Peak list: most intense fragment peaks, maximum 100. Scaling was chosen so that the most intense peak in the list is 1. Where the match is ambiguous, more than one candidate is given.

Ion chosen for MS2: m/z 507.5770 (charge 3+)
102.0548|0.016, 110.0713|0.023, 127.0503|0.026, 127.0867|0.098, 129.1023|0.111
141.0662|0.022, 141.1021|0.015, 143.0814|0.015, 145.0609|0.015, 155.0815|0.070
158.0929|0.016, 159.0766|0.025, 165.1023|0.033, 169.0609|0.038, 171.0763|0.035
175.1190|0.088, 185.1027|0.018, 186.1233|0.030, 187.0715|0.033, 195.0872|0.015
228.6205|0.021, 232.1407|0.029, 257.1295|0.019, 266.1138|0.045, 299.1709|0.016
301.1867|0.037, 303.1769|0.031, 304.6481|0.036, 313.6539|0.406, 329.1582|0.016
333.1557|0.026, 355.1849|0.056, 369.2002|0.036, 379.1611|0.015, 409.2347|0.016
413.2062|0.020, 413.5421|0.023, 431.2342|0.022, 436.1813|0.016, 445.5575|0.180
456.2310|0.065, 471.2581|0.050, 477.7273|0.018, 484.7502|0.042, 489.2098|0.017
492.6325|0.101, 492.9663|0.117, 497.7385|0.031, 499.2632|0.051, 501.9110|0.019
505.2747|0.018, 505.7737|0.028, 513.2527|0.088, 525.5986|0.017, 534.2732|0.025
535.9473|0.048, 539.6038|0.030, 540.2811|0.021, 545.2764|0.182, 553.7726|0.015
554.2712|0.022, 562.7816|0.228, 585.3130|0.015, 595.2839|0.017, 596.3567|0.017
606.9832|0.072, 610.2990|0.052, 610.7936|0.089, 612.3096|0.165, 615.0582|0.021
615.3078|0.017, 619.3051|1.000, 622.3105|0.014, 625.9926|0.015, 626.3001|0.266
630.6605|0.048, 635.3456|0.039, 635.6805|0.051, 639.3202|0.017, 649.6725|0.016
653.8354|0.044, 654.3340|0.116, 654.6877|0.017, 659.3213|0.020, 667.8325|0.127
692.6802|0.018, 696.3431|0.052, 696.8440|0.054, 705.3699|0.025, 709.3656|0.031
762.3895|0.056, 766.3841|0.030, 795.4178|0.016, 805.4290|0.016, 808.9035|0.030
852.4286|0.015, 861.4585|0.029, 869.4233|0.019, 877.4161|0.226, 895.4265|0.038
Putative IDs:
1) EGPP(ox)GLRGDP(ox)GSHGR, 90%
Modified residues: oxidation on P4 and oxidation on P10
Molecular formula: C61H97N23O23
Error: -2.4 ppm
Cleavages seen: 12 of 14
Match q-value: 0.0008
Source protein: Collagen alpha-2(V) chain (Col5a2, Q3U962)
Residues: 936-950
Protein's organism: Mus musculus
Peak assignments: 175.1190 [y(1)] | 232.1407 [y(2)] | 369.2002 [y(3)] | 185.1027 [y(3)(2+)] | 456.2310 [y(4)] | 228.6205 [y(4)(2+)] | 513.2527 [y(5)] | 257.1295 [y(5)(2+)] | 626.3001 [y(6)] | 313.6539 [y(6)(2+)] | 477.7273 [y(9)(2+)] | 534.2732 [y(10)(2+)] | 562.7816 [y(11)(2+)] | 619.3051 [y(12)(2+)] | 413.2062 [y(12)(3+)] | 667.8325 [y(13)(2+)] | 445.5575 [y(13)(3+)] | 696.3431 [y(14)(2+)] | 187.0715 [b(2)] | 895.4265 [b(9)] | 158.0929 [y(1)-NH3] | 304.6481 [y(6)-H2O(2+)] | 553.7726 [y(11)-H2O(2+)] | 554.2712 [y(11)-NH3(2+)] | 610.2990 [y(12)-H2O(2+)] | 610.7936 [y(12)-NH3(2+)] | 659.3213 [y(13)-NH3(2+)] | 169.0609 [b(2)-H2O] | 266.1138 [b(3)-H2O] | 379.1611 [b(4)-H2O] | 436.1813 [b(5)-H2O] | 705.3699 [b(7)-H2O] | 762.3895 [b(8)-H2O] | 877.4161 [b(9)-H2O] | 102.0548 [a(1)] | 159.0766 [a(2)] | 127.0503 [internal GS-H2O] | 127.0867 [internal GP-CO] | 143.0814 [internal P(ox)G-CO] | 145.0609 [internal GS] | 155.0815 [internal GP] | 171.0763 [internal P(ox)G] | 195.0872 [internal HG] | 329.1582 [internal RGD] | 612.3096 [internal P(ox)GLRGD] | 110.0713 [immonium H] | 413.5421 [y(12)(3+) isotope] | 696.8440 [y(14)(2+) isotope]

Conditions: The biological source of the sample is Mus musculus. Peptides were produced with trypsin as the protease. Spectrometer: LTQ Orbitrap Velos.